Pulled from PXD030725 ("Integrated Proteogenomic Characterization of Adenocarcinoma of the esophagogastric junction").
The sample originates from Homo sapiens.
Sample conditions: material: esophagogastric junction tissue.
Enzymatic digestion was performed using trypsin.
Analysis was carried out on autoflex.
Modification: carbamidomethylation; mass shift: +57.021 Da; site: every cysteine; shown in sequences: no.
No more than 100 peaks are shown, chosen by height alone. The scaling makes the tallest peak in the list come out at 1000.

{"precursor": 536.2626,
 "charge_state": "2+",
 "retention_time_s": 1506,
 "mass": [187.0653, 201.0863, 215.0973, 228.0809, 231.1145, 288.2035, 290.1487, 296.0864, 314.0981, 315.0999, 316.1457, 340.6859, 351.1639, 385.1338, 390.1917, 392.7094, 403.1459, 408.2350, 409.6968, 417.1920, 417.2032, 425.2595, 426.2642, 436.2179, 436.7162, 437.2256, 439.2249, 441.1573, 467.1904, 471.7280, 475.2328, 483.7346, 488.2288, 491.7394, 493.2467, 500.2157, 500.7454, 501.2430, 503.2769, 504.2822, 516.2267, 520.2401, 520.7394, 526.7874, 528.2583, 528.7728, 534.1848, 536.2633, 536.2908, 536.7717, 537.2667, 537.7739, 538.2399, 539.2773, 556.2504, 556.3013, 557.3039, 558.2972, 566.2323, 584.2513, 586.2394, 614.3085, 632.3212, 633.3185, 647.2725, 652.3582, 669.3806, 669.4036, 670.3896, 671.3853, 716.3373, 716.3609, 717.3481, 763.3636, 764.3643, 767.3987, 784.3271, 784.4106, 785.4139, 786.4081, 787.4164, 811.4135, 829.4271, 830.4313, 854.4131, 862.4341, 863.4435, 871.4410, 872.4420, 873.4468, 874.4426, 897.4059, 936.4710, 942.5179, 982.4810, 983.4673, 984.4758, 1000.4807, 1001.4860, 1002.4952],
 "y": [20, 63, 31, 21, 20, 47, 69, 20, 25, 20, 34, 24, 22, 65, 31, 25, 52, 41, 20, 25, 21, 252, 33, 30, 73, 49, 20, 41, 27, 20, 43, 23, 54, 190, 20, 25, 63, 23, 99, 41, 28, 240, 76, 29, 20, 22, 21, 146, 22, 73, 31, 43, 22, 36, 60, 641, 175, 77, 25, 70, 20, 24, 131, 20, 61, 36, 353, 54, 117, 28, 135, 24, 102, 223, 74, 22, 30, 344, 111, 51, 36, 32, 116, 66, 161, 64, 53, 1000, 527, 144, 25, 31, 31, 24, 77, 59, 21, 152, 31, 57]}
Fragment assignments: 288.2035 [y2 +LR], 425.2595 [y3 +H], 556.3013 [y4 +M], 669.3806 [y5 +I], 784.4106 [y6 +D], 392.7094 [y6²⁺], 871.4410 [y7 +S], 436.2179 [y7²⁺], 1000.4807 [y8 +E], 500.7454 [y8²⁺], 201.0863 [b2 +AE], 403.1459 [b4 +SD], 516.2267 [b5 +I], 647.2725 [b6 +M], 784.3271 [b7 +H], 897.4059 [b8 +L], 408.2350 [y3-NH3], 539.2773 [y4-NH3], 652.3582 [y5-NH3], 854.4131 [y7-NH3], 982.4810 [y8-H2O], 983.4673 [y8-NH3], 491.7394 [y8-H2O²⁺], 385.1338 [b4-H2O], 536.2633 [p²⁺], 426.2642 [y3 isotope], 501.2430 [y8²⁺ isotope], 557.3039 [y4 isotope], 670.3896 [y5 isotope], 785.4139 [y6 isotope], 872.4420 [y7 isotope], 873.4468 [y7 2nd isotope], 874.4426 [y7 3rd isotope], 984.4758 [y8-NH3 isotope], 1001.4860 [y8 isotope]
Rank 1: AESDIMHLR
Conf.: almost certain
Alternatives: -
Modified residues: none
Mass error: -6.7 ppm
Intensity explained: 62%
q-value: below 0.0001
Neutral mass: 1070.511 Da
Order not fixed by the main ion series: none